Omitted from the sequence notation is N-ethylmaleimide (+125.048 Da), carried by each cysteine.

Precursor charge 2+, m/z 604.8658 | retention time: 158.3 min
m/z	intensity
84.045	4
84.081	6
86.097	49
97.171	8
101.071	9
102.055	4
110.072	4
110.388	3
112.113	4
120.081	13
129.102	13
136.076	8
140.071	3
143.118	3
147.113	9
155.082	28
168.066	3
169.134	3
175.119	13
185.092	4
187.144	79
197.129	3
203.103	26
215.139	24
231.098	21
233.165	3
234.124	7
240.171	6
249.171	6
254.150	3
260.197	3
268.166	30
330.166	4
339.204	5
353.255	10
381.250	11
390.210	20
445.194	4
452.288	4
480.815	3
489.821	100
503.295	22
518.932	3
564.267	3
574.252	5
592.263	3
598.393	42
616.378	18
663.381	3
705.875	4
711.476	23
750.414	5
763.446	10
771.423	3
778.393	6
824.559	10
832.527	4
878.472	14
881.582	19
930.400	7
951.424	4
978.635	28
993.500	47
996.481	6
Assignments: {"y9²⁺": 489.821, "imm. L/I": 86.097, "y5": 598.393, "PGI internal": 268.166, "y9": 978.635, "a2": 203.103, "y6": 711.476, "b2": 231.098, "y8": 881.582, "y1-H2O": 129.102, "PGIL internal": 381.250, "y7": 824.559, "y1": 147.113, "imm. Q": 101.071, "imm. K-NH3": 84.081, "PLQ internal": 339.204, "imm. E-H2O": 84.045, "LPLQ internal": 452.288, "imm. E": 102.055, "y2": 260.197}
Ranking:
1) TEPGILPLQLK	confident, 99%
PTMs: none; Chemical formula: C56H97N13O16; Theoretical neutral mass: 1207.7176 Da; Intensity explained: 49%; Taxon: Drosophila melanogaster; Measured neutral mass: 1207.717 Da
Likely co-fragmented peptide: TLDDFILGSAR/2 at m/z 604.32, with y1 175.119, b2 215.139, b3 330.166, y4 390.210, b4 445.194, y5 503.295, b5 592.263, y6 616.378, y7 763.446, y8 878.472, y9 993.500

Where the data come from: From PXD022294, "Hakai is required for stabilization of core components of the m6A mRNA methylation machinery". organism=Drosophila melanogaster. The study asks how the E3 ubiquitin ligase Hakai contributes to the m6A mRNA methyltransferase complex in Drosophila S2R+ cells. Proteome analyses compared Hakai-depleted cells with lacZ dsRNA control cells using SILAC forward and reverse label swaps, and label-free proteomes were acquired for control knockdowns. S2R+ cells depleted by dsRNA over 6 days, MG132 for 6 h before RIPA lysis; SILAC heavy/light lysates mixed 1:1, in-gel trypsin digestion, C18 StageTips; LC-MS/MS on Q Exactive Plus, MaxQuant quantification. The sample: strain: S2R+; material: cells; genotype: control knockdown (lacZ dsRNA). The peptides result from digestion with trypsin. Fragmentation was carried out by HCD, with Q Exactive Plus as the instrument.